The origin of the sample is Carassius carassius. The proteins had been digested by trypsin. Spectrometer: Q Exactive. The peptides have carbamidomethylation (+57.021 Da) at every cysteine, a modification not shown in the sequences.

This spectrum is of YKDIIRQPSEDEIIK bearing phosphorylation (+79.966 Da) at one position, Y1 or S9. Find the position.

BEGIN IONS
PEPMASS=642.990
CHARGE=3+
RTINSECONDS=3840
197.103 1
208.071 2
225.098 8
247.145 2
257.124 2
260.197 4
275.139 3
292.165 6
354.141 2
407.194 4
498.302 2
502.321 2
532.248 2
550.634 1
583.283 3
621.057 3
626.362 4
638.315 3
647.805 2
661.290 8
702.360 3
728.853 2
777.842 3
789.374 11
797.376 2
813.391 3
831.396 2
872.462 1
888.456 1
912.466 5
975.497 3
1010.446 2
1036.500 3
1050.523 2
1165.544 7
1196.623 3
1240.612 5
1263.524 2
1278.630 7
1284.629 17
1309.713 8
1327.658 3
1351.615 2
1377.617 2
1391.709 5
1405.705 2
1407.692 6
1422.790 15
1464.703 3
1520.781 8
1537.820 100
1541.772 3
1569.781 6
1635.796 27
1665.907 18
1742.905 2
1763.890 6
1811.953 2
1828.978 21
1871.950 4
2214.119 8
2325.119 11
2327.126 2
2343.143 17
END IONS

S9 carries the modification: YKDIIRQPS(+79.97)EDEIIK. Fits S9, not Y1: y11 at 1407.692, y12 at 1520.781 and y13 at 1635.796.

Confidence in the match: 99%
Peak annotations: 260.20 (y2); 275.14 (b2-NH3); 292.17 (b2); 407.19 (b3); 498.30 (int. DIIR); 502.32 (y4); 647.81 (y10 2+); 728.85 (b12-H3PO4 2+); 777.84 (b12 2+); 912.47 (y8-H3PO4); 1010.45 (y8); 1196.62 (y10-H3PO4); 1309.71 (y11-H3PO4); 1327.66 (b11-H3PO4); 1407.69 (y11); 1422.79 (y12-H3PO4); 1520.78 (y12); 1537.82 (y13-H3PO4); 1569.78 (b13-H3PO4); 1635.80 (y13); 1665.91 (y14-H3PO4); 1763.89 (y14)